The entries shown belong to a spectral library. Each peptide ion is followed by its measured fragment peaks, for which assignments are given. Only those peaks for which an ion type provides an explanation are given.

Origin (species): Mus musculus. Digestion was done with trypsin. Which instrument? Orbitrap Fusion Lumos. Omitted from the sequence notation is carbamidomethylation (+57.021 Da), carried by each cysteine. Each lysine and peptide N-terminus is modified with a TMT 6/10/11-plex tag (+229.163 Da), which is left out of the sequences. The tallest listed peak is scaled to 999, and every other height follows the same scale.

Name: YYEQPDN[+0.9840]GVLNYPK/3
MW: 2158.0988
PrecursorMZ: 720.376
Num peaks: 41
136.0761 117 immonium Y
185.0925 26 int. PD-CO
200.1399 11 int. LN-CO
213.0875 83 int. PD
226.1191 14 int. QP
228.1348 84 int. LN
230.1707 332 tag ion
237.1684 78 y2²⁺
250.1192 53 int. NY-CO
272.1248 13 int. N[+0.9840]GV
278.1143 26 int. NY
328.1148 138 int. PDN[+0.9840]
365.2396 63 a1
376.2767 270 y1
385.1364 152 int. PDN[+0.9840]G
391.1988 21 int. LNY
393.2345 193 b1
473.3295 999 y2
484.2051 16 int. PDN[+0.9840]GV
528.3033 48 a2
556.2982 215 b2
618.3826 16 y3-H2O
636.3932 96 y3
657.3460 78 a3
685.3410 368 b3
733.4097 44 y4-NH3
750.4362 98 y4
785.4046 131 a4
795.3889 35 b4-H2O
813.3995 550 b4
846.4937 37 y5-NH3
863.5200 54 y5
1025.4792 52 b6
1122.4938 12 b7-H2O
1140.5056 89 b7
1179.5171 12 b8-H2O
1180.5127 16 b8-NH3
1197.5272 181 b8
1268.6013 26 a9
1296.5958 30 b9
1297.5995 35 b9 13C
ID confidence: 0.99

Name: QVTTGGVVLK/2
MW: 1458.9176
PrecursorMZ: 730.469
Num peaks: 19
230.1706 999 tag ion
330.2344 136 a1
358.2293 451 b1
376.2762 391 y1
429.3024 69 a2
457.2976 188 b2
489.3602 166 y2
558.3449 125 b3
588.4282 107 y3
659.3920 56 b4
716.4126 35 b5
773.4349 147 b6
801.5390 74 y6
844.5073 91 a7
872.5034 136 b7
902.5871 66 y7
971.5704 97 b8
1003.6333 70 y8
1102.7008 47 y9
ID confidence: 0.99